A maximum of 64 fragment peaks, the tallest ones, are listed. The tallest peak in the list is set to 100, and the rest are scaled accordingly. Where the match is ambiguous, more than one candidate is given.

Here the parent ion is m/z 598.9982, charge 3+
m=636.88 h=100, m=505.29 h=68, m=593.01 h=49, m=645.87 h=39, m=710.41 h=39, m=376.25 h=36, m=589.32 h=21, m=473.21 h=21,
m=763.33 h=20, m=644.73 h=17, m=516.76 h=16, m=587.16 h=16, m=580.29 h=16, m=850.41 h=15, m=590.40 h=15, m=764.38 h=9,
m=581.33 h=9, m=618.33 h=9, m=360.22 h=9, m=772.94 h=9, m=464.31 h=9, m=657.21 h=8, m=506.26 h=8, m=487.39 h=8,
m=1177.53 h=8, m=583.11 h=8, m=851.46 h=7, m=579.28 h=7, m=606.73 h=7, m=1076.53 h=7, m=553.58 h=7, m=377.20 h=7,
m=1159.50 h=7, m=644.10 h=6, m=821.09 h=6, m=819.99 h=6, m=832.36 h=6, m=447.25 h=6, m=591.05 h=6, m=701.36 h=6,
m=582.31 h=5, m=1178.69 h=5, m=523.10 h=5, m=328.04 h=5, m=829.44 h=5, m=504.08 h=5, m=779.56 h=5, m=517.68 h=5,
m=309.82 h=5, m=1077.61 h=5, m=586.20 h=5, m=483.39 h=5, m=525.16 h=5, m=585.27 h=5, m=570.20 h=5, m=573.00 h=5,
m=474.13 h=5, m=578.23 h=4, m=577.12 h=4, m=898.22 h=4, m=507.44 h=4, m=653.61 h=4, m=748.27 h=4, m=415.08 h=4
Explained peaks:
mz,ion
376.25,y1 +K[TMT6plex]
505.29,y2 +E
618.33,y3 +I
360.22,y4++ +T
473.21,y6++ +PE
516.76,y7++ +S
763.33,b7
850.41,b8 +S
1076.53,b10 +PE
1177.53,b11 +T
589.32,b11++
645.87,b12++ +I
710.41,b13++ +E
832.36,b8-H2O
1159.50,b11-H2O
580.29,b11-H2O++
636.88,b12-H2O++ or y10++
593.01,prec-H2O+++
377.20,y1 13C
506.26,y2 13C
764.38,b7 13C
851.46,b8 13C
1077.61,b10 13C
1178.69,b11 13C
Match: [Acetyl]-THLQAGLSPETIEK[TMT6plex] [probable, 85%] / [Acetyl]-THLQAGLSPETLEK[TMT6plex] [outside chance, 10%]
Leucine and isoleucine cannot be told apart here.
Modifications: acetylation on the N-terminus and a TMT 6/10/11-plex tag on K14
Monoisotopic mass: 1793.9726 Da
Mass error: +0.1 ppm
Intensity explained: 67%
Backbone bonds with an ion: 6 of 13
Precursor neutral mass: 1793.973 Da
Residues whose order the peaks leave open: T1-L7, P9-E10

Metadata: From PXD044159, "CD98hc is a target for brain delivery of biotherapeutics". The sample was taken from Homo sapiens. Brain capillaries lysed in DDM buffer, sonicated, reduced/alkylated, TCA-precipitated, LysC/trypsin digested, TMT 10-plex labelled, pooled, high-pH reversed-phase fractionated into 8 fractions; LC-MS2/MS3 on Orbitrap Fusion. The proteins were cleaved with trypsin. Recorded with CID fragmentation (instrument: Orbitrap Fusion). The fragment scans are low resolution (about ±0.5 m/z).